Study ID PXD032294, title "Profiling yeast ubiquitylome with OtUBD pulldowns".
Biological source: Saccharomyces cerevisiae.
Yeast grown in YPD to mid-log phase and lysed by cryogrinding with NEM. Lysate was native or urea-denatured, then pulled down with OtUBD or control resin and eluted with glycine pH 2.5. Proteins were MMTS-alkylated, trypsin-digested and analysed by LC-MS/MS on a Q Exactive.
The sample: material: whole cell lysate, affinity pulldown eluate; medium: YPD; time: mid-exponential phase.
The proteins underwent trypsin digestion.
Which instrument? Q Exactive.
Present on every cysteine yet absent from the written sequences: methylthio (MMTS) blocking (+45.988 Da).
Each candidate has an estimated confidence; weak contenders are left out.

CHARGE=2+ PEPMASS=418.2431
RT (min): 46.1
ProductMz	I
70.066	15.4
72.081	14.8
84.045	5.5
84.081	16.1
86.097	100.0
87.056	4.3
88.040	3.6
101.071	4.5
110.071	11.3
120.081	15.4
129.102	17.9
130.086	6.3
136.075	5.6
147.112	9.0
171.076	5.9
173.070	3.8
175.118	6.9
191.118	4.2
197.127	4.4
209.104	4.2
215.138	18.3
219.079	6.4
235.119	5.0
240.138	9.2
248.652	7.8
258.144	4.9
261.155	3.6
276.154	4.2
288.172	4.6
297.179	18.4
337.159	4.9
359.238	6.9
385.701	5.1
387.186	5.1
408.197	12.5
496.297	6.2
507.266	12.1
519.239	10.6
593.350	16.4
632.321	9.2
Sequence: EIPHALR, probability 90%
Mods: none
Elemental formula: C37H62N12O10
Calculated monoisotopic mass: 834.4712 Da
Precursor error: +0.6 ppm
Intensity explained: 54%
Bond coverage: 4 of 6
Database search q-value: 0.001
Taxon: Saccharomyces cerevisiae
Neutral mass: 834.472 Da
Order not fixed by the main ion series: E1-I2, A5-L6
What each peak is:
y1 175.118
y3 359.238
y4 496.297
y4 2+ 248.652
y5 593.350
y5 2+ 297.179
y4-NH3 2+ 240.138
a2 215.138
internal HA 209.104
internal PH 235.119
Imm-P 70.066
Imm-E-H2O 84.045
Imm-L/I 86.097
Imm-H 110.071
Probably mixed in: AQHAVILDQEK, charge 3, m/z 417.89; its peaks: y1 147.112, y2 276.154, b3 337.159, b4 408.197, b5 507.266, y4 519.239, y5 632.321